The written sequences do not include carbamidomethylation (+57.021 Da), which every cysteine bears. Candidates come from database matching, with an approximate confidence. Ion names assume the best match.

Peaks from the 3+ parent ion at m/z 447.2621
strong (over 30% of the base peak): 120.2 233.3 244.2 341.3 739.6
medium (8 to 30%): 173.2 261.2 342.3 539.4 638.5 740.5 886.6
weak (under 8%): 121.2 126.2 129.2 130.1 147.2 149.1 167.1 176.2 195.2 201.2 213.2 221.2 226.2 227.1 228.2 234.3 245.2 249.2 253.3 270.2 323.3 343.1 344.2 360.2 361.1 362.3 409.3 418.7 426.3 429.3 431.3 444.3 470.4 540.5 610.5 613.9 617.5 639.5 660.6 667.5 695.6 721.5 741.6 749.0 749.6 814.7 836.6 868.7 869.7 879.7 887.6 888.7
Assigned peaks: 120.2 immonium F, 147.2 y1+, 226.2 y2-H2O+, 233.3 a2+, 244.2 y2+, 261.2 b2+, 341.3 y3+, 610.5 y6+, 613.9 y11++, 879.7 y8+
Call: LFTVLRPGDPPK - very high
Modified residues: none | Elemental formula: C63H102N16O16 | Calculated monoisotopic mass: 1338.7660 Da | Precursor mass error: -1.1 ppm | Intensity explained: 46% | Cleavages seen: 7 of 11 | Species: Deinococcus radiodurans | Order taken from the database: T3-V4, L5-R6, P7-D9

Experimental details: In terms of species, the sample is from Deinococcus radiodurans R1 = ATCC 13939 = DSM 20539. Sample conditions: strain: R1 (ATCC 13939); material: whole-cell lysate; genotype: wild type; treatment: 8-oxoG-modified RNA bait; medium: TGY; time: harvested at OD600 0.8; extract: RNA affinity pull-down eluate. The sample was digested using trypsin. Tandem mass spectra were obtained by HCD. Fragment tolerance: 0.5 m/z.